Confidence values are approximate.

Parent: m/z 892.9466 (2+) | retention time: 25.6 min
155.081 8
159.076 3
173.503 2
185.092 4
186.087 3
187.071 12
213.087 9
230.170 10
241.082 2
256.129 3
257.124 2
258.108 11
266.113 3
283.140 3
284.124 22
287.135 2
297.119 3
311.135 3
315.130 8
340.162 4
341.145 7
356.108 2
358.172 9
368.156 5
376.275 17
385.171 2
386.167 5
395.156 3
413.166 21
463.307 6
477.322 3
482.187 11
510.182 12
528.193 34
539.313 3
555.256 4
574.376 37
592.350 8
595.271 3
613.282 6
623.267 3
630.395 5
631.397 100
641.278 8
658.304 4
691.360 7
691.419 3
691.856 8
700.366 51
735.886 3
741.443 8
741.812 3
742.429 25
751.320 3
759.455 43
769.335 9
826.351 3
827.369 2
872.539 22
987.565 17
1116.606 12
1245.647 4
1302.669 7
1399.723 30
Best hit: GEAGAPGEEDIQGPTK[TMT6plex]
Estimated probability: 0.99
Mods: a TMT 6/10/11-plex tag on K16; Formula: C72[13C]4H122N19[15N]O29; Calculated monoisotopic mass: 1783.8791 Da; Source protein: Secretogranin-1 (CHGB, P05060); Location: 102-117; Order taken from the database: G1-E2
Identified fragments:
- 155.081: internal-PG
- 159.076: a2
- 186.087: internal-QG
- 187.071: b2
- 230.170: cleaved tag
- 256.129: internal-GPT
- 258.108: b3
- 266.113: internal-PGE-H2O
- 283.140: internal-QGP
- 284.124: internal-PGE
- 287.135: a4
- 297.119: b4-H2O
- 315.130: b4
- 358.172: a5
- 368.156: b5-H2O
- 376.275: y1
- 386.167: b5
- 413.166: internal-PGEE
- 477.322: y2
- 528.193: internal-PGEED
- 574.376: y3
- 631.397: y4
- 641.278: internal-PGEEDI
- 691.360: y11-H2O^2+
- 691.856: y11-NH3^2+
- 700.366: y11^2+
- 735.886: y12^2+
- 741.443: y5-H2O
- 742.429: y5-NH3
- 759.455: y5
- 872.539: y6
- 987.565: y7
- 1116.606: y8
- 1245.647: y9
- 1302.669: y10
- 1399.723: y11

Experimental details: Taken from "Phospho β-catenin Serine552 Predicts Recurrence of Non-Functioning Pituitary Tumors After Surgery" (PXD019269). Origin (species): Homo sapiens. Conditions of this sample: material: pituitary tumour tissue; clinical group: non-functioning pituitary tumour; extract: TiO2 phosphopeptide enrichment; tmt channels: non-invasive/non-recurrent (126), invasive (127, 129), recurrent (130); fraction: bRPLC fraction 11. The digesting enzyme was trypsin. The spectra come from LTQ Orbitrap, and fragmentation was by HCD.